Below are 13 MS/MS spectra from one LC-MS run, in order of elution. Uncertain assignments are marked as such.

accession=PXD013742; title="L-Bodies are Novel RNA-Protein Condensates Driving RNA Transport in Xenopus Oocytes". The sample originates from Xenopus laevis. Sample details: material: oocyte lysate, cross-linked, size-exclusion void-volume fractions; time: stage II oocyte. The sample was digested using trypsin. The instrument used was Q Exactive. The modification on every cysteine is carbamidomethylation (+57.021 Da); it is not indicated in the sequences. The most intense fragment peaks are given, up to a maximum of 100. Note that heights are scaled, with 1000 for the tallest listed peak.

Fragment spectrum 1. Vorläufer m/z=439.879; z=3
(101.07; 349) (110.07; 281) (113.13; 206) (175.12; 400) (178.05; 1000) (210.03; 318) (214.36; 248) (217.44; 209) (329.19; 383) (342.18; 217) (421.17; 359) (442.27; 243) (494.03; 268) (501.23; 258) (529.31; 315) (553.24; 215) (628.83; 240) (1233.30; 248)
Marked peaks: y1 +R (175.12); y3 +GP (329.19); y4 +L (442.27); y5 +S (529.31); b5 (501.23); a1 (101.07)
Best match: QDASVQCSLGPR
Probability correct: 90%

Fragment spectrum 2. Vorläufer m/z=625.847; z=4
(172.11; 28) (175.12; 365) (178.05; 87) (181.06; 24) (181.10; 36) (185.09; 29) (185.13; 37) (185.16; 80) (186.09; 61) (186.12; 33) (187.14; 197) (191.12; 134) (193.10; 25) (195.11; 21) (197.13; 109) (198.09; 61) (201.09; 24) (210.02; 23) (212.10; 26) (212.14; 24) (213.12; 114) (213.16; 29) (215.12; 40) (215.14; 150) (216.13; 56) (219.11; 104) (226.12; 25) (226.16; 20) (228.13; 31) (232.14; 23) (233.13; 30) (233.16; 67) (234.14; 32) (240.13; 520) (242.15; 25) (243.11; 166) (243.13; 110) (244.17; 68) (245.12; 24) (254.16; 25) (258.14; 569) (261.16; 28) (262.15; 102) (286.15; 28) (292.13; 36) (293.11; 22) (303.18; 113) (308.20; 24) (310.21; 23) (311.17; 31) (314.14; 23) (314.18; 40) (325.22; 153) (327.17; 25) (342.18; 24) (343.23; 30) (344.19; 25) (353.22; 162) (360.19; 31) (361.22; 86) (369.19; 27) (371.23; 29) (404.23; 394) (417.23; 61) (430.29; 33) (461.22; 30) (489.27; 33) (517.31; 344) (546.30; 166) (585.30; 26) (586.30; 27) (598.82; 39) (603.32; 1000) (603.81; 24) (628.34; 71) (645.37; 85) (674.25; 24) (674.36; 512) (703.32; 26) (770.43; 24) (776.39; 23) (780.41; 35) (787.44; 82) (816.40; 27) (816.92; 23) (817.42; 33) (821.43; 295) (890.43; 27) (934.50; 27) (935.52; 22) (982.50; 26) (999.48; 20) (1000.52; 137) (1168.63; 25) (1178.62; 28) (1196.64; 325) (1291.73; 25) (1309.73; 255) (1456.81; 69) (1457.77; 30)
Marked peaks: y1 +R (175.12); y2 +S (262.15); y3 +V (361.22); y4 +Q (489.27); y5 +G (546.30); y6 +G (603.32); y7 +A (674.36); y8 +F (821.43); y18++ (935.52); b3 +GVT (258.14); b4 +I (371.23); y2-NH3 (245.12); y3-NH3 (344.19); y3-H2O++ (172.11); y6-H2O (585.30); y6-NH3 (586.30); b3-H2O (240.13); b4-H2O (353.22); a4 (343.23); PS internal (185.09); VI-CO internal (185.16); GQ internal (186.09); TI-CO internal (187.14); FA-CO internal (191.12); PV internal (197.13); VI internal (213.16); TI internal (215.14); FA internal (219.11); PK internal (226.16); QV internal (228.13); IF-CO internal (233.16); GGQ internal (243.11); RP internal (254.16); IF internal (261.16); PVI internal (310.21); GGQV internal (342.18); PYR internal (417.23)
Best match: GVTIPYRPKPSSSPVIFAGGQVSR
Probability correct: 99%

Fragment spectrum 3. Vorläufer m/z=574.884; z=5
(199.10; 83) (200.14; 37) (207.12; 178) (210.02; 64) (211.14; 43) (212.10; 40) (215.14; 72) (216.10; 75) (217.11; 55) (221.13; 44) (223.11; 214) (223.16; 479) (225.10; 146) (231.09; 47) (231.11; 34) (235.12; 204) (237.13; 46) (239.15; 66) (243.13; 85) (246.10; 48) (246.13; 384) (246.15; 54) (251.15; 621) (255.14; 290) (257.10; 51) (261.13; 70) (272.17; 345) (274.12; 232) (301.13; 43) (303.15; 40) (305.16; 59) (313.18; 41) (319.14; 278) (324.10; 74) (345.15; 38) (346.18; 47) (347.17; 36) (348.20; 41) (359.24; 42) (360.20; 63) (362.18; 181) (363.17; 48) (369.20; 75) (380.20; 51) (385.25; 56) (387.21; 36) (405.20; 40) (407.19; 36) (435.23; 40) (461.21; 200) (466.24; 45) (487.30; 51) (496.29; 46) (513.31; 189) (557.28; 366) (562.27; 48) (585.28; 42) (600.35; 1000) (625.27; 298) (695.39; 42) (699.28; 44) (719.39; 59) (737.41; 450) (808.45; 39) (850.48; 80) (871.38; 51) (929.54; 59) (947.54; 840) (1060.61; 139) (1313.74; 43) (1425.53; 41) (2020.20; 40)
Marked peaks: y2 +PR (272.17); y3 +I (385.25); y4 +Q (513.31); y5 +S (600.35); y6 +H (737.41); y6++ (369.20); y7 +L (850.48); y8 +P (947.54); y9 +L (1060.61); b2 +HL (251.15); b3 +E (380.20); b5 +MN (625.27); y2-NH3 (255.14); y4-NH3 (496.29); y6-H2O (719.39); y6-H2O++ (360.20); y8-H2O (929.54); b3-H2O (362.18); a2 (223.16); PH-CO internal (207.12); LP internal (211.14); NP internal (212.10); LE-CO internal (215.14); SQ internal (216.10); SH internal (225.10); PH internal (235.12); LE internal (243.13); CI-CO internal (246.13); CI internal (274.12); YC internal (324.10); PLH internal (348.20); CIL internal (387.21); PLHS internal (435.23)
Best match: HLEMNPHFGSHSYCILPLHSQIPR
Probability correct: 90%

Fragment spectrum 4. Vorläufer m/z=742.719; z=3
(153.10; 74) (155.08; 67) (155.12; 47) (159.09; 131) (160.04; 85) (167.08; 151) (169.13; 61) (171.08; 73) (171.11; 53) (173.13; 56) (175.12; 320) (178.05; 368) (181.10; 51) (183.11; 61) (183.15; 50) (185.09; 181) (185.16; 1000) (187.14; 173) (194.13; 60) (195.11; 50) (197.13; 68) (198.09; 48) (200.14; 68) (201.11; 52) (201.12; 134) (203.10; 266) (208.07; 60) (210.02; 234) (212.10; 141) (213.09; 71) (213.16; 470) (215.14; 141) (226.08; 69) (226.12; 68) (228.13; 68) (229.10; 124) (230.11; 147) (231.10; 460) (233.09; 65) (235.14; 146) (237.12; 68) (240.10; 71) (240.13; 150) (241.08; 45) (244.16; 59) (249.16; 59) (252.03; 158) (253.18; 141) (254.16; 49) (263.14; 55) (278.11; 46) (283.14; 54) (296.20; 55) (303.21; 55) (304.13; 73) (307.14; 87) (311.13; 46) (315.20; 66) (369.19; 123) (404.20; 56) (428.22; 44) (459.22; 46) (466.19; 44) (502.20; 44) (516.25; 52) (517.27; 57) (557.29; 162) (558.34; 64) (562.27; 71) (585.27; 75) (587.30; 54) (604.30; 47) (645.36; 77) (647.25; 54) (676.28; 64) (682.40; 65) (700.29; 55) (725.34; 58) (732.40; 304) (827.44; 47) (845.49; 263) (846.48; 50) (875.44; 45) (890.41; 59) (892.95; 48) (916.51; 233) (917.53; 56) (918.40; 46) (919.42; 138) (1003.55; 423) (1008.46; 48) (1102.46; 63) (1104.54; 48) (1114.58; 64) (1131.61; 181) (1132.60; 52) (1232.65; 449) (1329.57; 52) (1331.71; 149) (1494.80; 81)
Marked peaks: y3 +PAK (315.20); y5 +SR (558.34); y6 +S (645.36); y7 +S (732.40); y8 +L (845.49); y9 +A (916.51); y10 +S (1003.55); y11 +Q (1131.61); y12 +T (1232.65); y13 +V (1331.71); y14 +Y (1494.80); b2 +LV (213.16); y2-H2O (200.14); y2-NH3 (201.12); y11-NH3 (1114.58); b3-H2O (296.20); a2 (185.16); SSRP internal (428.22)
Best match: LVTEMGTYVTQSALSSSRPAK
Probability correct: 99%

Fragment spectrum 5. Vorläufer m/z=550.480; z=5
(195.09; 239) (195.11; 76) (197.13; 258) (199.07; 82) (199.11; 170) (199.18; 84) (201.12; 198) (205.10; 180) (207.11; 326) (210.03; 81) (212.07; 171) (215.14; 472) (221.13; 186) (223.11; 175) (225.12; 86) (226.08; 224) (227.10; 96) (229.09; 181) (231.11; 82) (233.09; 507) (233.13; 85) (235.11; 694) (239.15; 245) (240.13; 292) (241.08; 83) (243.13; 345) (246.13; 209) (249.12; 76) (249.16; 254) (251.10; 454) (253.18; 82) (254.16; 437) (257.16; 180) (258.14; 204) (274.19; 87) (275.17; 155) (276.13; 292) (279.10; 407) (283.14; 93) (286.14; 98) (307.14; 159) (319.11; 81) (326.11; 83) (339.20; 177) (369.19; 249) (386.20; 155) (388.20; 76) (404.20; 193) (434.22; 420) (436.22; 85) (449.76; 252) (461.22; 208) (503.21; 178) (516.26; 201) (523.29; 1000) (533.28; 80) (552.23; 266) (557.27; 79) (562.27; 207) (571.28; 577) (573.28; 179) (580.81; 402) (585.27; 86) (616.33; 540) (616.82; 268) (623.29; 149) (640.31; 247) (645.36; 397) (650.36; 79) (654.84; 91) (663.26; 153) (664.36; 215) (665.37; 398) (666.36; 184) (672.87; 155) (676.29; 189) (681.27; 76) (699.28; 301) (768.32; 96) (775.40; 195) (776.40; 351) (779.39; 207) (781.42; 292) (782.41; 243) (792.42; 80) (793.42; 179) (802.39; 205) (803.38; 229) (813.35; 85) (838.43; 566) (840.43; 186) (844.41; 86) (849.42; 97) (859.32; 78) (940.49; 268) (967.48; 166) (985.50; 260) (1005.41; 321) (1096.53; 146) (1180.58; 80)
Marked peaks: y3++ +HHR (225.12); y5 +PV (645.36); y7++ +PR (449.76); y8++ +F (523.29); y9++ +D (580.81); y11++ +LA (672.87); b2 +QK (257.16); b2-H2O (239.15); b2-NH3 (240.13); b3-NH3 (339.20); b5-NH3 (640.31); b6-H2O (802.39); DFPR internal (516.26)
Best match: QKVWDYIENNNLADFPRPVHHR
Probability correct: 90%
Probable second peptide in the scan: YDFTTGEELESYKGHFGPIHCVR (5+), giving y2 (274.19); b2 (279.10); y3 (434.22); y4 (571.28); y7 (838.43); y8 (985.50)

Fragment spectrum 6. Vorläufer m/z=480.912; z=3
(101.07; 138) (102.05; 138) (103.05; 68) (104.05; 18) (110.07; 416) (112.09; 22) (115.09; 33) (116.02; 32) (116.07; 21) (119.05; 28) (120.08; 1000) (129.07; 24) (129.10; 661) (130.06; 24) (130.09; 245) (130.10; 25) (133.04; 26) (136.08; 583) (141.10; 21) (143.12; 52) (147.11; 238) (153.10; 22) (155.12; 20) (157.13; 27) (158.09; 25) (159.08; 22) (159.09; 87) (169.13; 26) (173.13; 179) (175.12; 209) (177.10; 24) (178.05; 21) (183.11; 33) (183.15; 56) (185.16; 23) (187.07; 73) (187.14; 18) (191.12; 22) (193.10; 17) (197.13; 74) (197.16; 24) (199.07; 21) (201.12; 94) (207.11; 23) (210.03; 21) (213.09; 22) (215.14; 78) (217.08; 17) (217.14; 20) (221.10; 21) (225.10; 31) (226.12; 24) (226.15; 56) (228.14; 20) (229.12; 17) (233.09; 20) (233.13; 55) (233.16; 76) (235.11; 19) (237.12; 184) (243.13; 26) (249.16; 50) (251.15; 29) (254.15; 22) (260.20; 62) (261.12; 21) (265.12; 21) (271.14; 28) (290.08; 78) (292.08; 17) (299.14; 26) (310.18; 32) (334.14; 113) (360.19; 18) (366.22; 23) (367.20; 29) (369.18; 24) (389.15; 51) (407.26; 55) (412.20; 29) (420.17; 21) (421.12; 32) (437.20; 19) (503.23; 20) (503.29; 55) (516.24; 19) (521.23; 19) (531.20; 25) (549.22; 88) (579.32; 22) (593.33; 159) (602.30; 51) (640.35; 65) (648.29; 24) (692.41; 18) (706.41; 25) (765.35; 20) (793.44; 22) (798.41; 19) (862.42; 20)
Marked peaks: y1 +K (147.11); y2 +L (260.20); y3 +F (407.26); y5 +GE (593.33); y6 +L (706.41); y7 +S (793.44); b3 +KMC (420.17); b4 +E (549.22); b5 +V (648.29); y1-H2O (129.10); y1-NH3 (130.09); b4-H2O (531.20); GEF internal (334.14); CEV internal (389.15); MCE internal (421.12); imm. E (102.05); imm. M (104.05); imm. F (120.08); imm. C(cam) (133.04)
Best match: KMCEVSLGEFLK
Probability correct: 99%

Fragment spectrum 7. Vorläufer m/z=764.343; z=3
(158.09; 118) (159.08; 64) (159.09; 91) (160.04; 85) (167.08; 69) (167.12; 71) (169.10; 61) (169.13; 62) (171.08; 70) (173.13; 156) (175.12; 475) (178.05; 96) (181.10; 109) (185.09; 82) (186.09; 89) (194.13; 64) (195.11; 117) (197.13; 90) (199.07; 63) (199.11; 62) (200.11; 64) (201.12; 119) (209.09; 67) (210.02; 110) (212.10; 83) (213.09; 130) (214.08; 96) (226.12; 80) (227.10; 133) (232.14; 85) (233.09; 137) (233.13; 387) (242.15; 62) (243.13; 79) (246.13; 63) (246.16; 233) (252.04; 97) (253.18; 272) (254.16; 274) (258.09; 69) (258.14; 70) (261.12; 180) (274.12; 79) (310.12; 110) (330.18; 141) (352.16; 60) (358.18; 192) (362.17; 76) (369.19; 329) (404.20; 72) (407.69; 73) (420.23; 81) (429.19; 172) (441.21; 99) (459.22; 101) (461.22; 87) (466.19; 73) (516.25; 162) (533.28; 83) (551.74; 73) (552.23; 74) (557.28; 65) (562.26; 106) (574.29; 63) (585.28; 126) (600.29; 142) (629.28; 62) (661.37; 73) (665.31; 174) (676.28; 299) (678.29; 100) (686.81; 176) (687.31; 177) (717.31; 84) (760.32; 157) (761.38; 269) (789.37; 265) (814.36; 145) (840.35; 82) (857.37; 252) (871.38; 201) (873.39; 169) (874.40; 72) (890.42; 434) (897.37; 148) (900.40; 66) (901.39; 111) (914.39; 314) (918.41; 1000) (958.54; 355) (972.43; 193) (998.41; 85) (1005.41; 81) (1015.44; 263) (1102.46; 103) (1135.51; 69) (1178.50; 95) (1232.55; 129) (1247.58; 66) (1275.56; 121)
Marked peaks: y1 +R (175.12); y7 (897.37); y11++ (687.31); b2 +AS (159.08); b9 (918.41); b10++ +L (516.25); b12 +SE (1247.58); y1-NH3 (158.09); y11-H2O++ (678.29); b9-H2O (900.40); b9-NH3 (901.39); a9 (890.42)
Best match: ASSTEADKQLSEFDVEM[Oxidation]TMR
Probability correct: 65%
Could also be: ASSTEADKQLSEFDVEMTM[Oxidation]R (20%)
The peaks do not settle the modification site.

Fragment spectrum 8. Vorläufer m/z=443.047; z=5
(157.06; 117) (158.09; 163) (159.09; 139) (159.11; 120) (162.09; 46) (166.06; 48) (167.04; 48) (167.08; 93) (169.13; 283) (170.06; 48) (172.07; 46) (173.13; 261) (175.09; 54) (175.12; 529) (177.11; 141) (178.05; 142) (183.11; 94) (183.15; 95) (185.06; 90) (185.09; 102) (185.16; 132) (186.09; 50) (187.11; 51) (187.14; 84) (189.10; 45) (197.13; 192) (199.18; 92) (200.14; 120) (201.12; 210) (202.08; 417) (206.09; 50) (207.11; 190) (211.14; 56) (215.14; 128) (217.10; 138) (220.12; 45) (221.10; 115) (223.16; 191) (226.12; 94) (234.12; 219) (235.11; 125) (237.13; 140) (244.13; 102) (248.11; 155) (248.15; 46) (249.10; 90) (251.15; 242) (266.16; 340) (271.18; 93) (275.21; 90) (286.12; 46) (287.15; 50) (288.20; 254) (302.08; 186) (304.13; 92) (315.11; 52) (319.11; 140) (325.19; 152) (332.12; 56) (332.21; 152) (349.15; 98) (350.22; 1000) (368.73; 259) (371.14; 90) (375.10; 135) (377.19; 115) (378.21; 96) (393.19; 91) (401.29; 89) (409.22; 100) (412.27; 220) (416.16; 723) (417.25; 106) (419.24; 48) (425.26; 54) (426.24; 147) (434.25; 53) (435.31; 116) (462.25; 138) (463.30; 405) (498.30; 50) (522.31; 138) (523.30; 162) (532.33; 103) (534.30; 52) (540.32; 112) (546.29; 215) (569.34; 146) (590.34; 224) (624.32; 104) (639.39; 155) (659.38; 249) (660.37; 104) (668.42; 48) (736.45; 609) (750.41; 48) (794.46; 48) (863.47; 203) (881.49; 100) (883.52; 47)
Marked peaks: y2 +KK (275.21); y3 +H (412.27); y4 +Q (540.32); y5 +V (639.39); y6 +P (736.45); y6++ (368.73); y7 +F (883.52); b3 +LVH (350.22); b4 +I (463.30); b7 +PSF (794.46); b8 +S (881.49); y4-H2O (522.31); y4-NH3 (523.30); b3-H2O (332.21); b8-H2O (863.47); a2 (185.16); a4 (435.31); PVQ internal (325.19); FSN internal (349.15); PVQH internal (462.25); PVQHK internal (590.34)
Best match: LVHIPSFSVFSNFPVQHKK
Probability correct: 98%

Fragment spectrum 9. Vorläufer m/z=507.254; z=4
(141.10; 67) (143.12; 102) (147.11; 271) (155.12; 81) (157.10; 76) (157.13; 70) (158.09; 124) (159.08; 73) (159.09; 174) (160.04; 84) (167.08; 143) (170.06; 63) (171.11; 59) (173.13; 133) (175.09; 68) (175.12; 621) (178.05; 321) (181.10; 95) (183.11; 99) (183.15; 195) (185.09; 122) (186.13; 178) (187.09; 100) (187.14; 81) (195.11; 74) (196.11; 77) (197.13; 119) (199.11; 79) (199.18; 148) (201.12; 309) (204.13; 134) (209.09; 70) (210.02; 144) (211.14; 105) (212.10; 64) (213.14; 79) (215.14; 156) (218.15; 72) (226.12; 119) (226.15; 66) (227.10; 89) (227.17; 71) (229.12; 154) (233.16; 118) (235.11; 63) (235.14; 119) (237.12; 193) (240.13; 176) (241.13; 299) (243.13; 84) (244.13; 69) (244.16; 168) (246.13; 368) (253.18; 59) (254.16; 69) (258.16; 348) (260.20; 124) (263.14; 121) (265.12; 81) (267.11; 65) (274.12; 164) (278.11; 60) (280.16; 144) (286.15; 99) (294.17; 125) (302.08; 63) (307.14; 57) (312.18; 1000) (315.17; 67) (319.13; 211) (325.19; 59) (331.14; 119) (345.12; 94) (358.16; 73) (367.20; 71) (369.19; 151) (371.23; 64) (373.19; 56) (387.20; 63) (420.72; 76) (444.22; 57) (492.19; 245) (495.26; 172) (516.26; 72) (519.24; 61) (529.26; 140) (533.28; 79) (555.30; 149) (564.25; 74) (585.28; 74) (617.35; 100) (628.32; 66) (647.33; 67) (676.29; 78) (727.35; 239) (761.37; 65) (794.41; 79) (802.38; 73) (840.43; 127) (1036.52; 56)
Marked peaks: y1 +R (175.12); y2 +H (312.18); y4 +KD (555.30); y6 +GD (727.35); y7 +I (840.43); y7++ (420.72); b2 +WV (286.15); y1-NH3 (158.09); y2-H2O (294.17); a2 (258.16); CAV internal (331.14); CLI internal (387.20); imm. W (159.09)
Best match: WVPSLCAVCLIGDKDHR
Probability correct: 90%

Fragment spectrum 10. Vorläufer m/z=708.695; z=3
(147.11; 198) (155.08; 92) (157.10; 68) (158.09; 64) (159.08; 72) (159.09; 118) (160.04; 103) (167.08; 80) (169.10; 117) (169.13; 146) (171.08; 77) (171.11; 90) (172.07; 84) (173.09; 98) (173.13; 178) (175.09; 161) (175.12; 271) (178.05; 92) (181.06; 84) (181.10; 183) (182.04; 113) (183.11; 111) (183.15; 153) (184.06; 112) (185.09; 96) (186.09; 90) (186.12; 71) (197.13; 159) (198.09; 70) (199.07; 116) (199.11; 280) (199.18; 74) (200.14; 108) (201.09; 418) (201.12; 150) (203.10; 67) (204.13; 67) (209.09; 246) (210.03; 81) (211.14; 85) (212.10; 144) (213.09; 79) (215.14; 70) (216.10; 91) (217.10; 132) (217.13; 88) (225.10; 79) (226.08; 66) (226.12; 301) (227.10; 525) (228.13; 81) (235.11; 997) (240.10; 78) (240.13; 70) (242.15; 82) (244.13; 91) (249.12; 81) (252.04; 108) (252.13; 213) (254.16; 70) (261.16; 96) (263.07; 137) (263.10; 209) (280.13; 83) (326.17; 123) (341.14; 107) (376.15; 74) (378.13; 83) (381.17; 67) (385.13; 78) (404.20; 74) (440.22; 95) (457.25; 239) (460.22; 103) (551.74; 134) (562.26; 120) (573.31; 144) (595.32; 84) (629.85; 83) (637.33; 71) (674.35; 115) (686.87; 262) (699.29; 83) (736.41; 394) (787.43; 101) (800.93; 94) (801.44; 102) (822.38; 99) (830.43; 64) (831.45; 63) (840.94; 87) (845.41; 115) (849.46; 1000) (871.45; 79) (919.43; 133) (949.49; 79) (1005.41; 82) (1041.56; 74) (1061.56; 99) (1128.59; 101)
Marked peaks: y1 +R (175.12); y4 +PQG (457.25); y10++ (573.31); y11++ +L (629.85); y12++ +N (686.87); y13++ +V (736.41); y14++ +E (800.93); y15++ +P (849.46); y17++ +AE (949.49); b2 +EP (227.10); y1-NH3 (158.09); y7-NH3 (871.45); y9-NH3 (1041.56); y10-NH3 (1128.59); y15-NH3++ (840.94); b2-H2O (209.09); b3-H2O (280.13); a2 (199.11); PEV internal (326.17); PEVN internal (440.22)
Best match: EPAEPEVNLSGLFQRPQGR
Probability correct: 99%

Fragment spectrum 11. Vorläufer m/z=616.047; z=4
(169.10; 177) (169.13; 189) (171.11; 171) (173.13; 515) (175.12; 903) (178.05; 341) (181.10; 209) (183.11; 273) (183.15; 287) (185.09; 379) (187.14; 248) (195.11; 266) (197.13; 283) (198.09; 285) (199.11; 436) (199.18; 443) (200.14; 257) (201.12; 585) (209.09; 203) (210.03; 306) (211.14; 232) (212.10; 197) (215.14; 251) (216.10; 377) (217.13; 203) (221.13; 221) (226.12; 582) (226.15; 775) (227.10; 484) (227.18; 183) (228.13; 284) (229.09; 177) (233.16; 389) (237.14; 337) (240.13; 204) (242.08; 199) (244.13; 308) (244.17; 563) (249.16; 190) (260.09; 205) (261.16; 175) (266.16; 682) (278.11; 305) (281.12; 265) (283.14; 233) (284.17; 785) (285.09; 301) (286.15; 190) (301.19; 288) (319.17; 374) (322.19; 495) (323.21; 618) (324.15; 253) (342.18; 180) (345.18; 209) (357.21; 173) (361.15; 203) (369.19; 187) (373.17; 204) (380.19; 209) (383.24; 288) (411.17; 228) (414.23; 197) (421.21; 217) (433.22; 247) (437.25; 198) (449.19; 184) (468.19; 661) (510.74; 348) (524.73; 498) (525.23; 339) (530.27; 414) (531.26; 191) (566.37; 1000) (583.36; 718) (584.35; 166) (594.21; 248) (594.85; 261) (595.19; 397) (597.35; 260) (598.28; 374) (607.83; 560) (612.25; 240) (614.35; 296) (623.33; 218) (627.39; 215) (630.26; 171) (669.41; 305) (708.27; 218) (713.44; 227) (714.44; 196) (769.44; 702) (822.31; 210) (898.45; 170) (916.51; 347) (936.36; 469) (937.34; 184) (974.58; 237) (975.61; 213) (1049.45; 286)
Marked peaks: y2 +HK (284.17); y3 +V (383.24); y5 +SL (583.36); y6 +W (769.44); y7 +F (916.51); y2-H2O (266.16); b5-H2O (594.21); b5-NH3 (595.19); b7-H2O++ (411.17); b8-NH3 (936.36); b8-H2O++ (468.19); b9-NH3 (1049.45); b9-H2O++ (524.73); b9-NH3++ (525.23)
Best match: QADCHINNLYNTTFWSLVHK
Probability correct: 90%

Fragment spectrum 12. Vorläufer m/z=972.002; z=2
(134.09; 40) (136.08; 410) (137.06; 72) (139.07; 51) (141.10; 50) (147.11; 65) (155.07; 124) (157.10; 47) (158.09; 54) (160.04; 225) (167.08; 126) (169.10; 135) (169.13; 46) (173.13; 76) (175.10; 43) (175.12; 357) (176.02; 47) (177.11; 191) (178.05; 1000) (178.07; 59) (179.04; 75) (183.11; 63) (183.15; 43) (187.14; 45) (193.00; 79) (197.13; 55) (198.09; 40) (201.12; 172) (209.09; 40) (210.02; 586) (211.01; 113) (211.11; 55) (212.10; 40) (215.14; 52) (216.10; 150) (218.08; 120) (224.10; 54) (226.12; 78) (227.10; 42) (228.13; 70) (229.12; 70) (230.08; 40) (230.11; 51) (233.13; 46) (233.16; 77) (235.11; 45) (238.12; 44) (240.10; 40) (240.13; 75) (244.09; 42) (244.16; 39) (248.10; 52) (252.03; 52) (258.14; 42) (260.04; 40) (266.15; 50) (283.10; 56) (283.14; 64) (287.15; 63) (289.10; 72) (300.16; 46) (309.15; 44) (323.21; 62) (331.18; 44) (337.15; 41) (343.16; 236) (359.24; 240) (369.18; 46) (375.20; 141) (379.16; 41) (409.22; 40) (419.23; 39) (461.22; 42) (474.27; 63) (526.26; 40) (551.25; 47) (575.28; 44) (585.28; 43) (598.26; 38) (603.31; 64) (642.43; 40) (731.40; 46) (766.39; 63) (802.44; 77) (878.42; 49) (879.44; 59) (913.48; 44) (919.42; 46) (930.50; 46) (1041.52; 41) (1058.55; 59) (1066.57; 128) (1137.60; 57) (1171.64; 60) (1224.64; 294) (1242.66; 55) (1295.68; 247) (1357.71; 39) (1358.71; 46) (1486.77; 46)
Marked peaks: y1 +R (175.12); y3 +LA (359.24); y6 +GLL (642.43); y9 +YCT (1066.57); y10 +A (1137.60); y11 +S (1224.64); y12 +A (1295.68); b2 +VG (157.10); y1-NH3 (158.09); y17-H2O++ (913.48); ASA-H2O internal (212.10); ASA internal (230.11); TNY internal (379.16); imm. Y (136.08)
Best match: VGLTNYASAYCTGLLLAR
Probability correct: 90%
Probable second peptide in the scan: LNDLEDALQQAKEDLAR (2+), giving b2 (228.13); b3 (343.16); y4 (474.27); y5 (603.31); y6 (731.40); y7 (802.44); y8 (930.50); y10 (1171.64); y12 (1357.71)

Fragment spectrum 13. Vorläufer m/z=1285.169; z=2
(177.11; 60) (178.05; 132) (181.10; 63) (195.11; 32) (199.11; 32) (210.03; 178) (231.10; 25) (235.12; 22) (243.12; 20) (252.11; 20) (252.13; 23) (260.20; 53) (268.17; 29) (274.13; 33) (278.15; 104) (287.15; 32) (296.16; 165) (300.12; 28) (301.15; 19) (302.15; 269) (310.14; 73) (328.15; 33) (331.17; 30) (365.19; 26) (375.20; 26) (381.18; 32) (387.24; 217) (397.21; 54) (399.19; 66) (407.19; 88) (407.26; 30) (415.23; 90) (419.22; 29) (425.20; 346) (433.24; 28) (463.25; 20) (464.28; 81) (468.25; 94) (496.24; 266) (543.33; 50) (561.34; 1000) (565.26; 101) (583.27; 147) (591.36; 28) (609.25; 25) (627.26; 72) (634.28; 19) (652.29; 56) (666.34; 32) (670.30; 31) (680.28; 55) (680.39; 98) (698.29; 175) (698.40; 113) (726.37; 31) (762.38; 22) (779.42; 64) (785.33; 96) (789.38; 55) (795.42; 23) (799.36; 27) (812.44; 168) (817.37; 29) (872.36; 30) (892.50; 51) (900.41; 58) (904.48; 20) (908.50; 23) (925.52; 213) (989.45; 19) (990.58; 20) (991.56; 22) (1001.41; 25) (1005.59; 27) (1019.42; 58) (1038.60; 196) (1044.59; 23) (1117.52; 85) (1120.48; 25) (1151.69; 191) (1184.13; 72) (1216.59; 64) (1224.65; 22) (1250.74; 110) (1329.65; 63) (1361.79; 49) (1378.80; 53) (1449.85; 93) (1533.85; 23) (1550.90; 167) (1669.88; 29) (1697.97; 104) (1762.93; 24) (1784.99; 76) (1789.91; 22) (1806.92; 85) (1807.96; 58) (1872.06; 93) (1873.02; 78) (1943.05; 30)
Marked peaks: y2 +IK (260.20); y3 +F (407.26); y4 +G (464.28); y5 +P (561.34); y6 +H (698.40); y7 +N (812.44); y8 +L (925.52); y9 +I (1038.60); y10 +I (1151.69); y11 +V (1250.74); y12 +Q (1378.80); y13 +A (1449.85); y14 +T (1550.90); y15 +F (1697.97); y16 +S (1784.99); y17 +S (1872.06); y18 +A (1943.05); y22++ (1184.13); b3 +SDP (300.12); b6 +PTE (627.26); b7 +A (698.29); b8 +S (785.33); b9 +S (872.36); b10 +F (1019.42); b11 +T (1120.48); y7-NH3 (795.42); y8-NH3 (908.50); y12-NH3 (1361.79); y14-NH3 (1533.85); b6-H2O (609.25); b7-H2O (680.28); b10-H2O (1001.41); a7 (670.30); PT-H2O internal (181.10); PP internal (195.11); PT internal (199.11); TE internal (231.10); HP internal (235.12); NH internal (252.11); PPT-H2O internal (278.15); PPT internal (296.16); PGF internal (302.15); DPP internal (310.14); PTE internal (328.15); LNH internal (365.19); PTEA internal (399.19); SFTA internal (407.19); PGFI internal (415.23); PPTE internal (425.20); PPTEA internal (496.24); PPTEAS internal (583.27)
Best match: SDPPTEASSFTAQVIILNHPGFIK
Probability correct: 99%